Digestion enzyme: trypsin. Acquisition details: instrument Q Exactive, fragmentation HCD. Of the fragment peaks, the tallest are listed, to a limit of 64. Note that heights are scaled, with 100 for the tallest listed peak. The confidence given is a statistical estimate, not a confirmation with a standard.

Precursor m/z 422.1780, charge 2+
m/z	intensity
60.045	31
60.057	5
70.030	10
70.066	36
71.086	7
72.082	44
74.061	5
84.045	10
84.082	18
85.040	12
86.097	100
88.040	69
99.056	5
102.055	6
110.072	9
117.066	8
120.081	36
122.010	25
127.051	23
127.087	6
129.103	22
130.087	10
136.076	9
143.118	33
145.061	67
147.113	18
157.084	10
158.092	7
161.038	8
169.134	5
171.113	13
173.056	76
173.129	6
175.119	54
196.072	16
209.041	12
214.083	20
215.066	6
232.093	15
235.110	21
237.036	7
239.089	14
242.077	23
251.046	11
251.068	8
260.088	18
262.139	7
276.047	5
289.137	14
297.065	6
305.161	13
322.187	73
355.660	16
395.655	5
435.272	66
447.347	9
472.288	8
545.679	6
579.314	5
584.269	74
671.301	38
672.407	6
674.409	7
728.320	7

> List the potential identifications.
DGSC[Methylthio]LFR, 99%

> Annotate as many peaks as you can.
y1 (175.12), y2 (322.19), y3 (435.27), y4 (584.27), y5 (671.30), y6 (728.32), b2 (173.06), b3 (260.09), y1-17 (158.09), y2-17 (305.16), y6-18(2+) (355.66), b3-18 (242.08), a1 (88.04), a2 (145.06), a3 (232.09), internal SC[Methylthio]-28 (209.04), internal SC[Methylthio] (237.04), immonium S (60.05), immonium L/I (86.10), immonium F (120.08)

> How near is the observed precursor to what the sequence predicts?
With a calculated m/z of 422.1780, the error comes to -0.1 ppm.

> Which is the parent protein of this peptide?
OTU domain-containing protein 4 (OTUD4, Q01804), residues 42 to 48.

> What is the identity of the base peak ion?
m/z 86.097 is due to immonium L/I, that is, the immonium ion of leucine or isoleucine.

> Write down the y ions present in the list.
y1, y2, y3, y4, y5 and y6.